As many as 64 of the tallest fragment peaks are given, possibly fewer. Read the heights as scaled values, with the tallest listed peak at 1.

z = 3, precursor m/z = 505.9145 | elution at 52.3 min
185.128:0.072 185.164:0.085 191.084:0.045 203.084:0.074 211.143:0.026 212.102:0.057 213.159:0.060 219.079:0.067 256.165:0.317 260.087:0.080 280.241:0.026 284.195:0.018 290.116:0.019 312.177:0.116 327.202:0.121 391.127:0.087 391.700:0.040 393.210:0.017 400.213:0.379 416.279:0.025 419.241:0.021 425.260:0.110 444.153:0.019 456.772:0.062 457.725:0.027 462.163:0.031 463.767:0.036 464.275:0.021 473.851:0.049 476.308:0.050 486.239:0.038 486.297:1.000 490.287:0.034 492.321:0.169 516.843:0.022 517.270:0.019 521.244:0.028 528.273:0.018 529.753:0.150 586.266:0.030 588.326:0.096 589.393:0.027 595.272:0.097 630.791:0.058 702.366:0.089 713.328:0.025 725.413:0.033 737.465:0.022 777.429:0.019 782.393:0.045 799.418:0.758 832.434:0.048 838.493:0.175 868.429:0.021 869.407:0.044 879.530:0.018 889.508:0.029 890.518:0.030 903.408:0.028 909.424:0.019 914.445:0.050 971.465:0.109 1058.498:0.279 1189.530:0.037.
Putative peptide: [Carbamyl]-VLAMSGDPNYLHR (0.99)
Modified residues: carbamylation on the N-terminus
Calculated monoisotopic mass: 1514.7300 Da
Error: -5.5 ppm
Share of listed intensity explained: 60%
Backbone bonds with an ion: 10 of 12
Protein match: Serine/threonine-protein phosphatase 2A 65 kDa regulatory subunit A alpha isoform (PPP2R1A, P30153)
Protein's organism: Homo sapiens
Order not shown by the fragments: V1-L2, H12-R13
Matched peaks: {"y2": 312.18, "y3": 425.26, "y4": 588.33, "y5": 702.37, "y6": 799.42, "y6++": 400.21, "y7": 914.45, "y7++": 457.73, "y8": 971.47, "y8++": 486.24, "y9": 1058.50, "y9++": 529.75, "y10": 1189.53, "y10++": 595.27, "y11++": 630.79, "b2": 256.17, "b3": 327.20, "y6-NH3": 782.39, "y6-NH3++": 391.70, "y9-NH3++": 521.24, "y10-H2O++": 586.27, "internal-LA": 185.13, "internal-MS-CO": 191.08, "internal-AM": 203.08, "internal-PN": 212.10, "internal-MS": 219.08, "internal-SGD": 260.09, "internal-AMS": 290.12, "internal-MSGD": 391.13}

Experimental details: The analysed material came from Homo sapiens. The sample: strain: BT-474; material: cultured breast cancer cells; extract: full proteome, hydrophilic strong anion exchange fractionation; fraction: 8. Cleavage enzyme: trypsin. Dissociation method: HCD.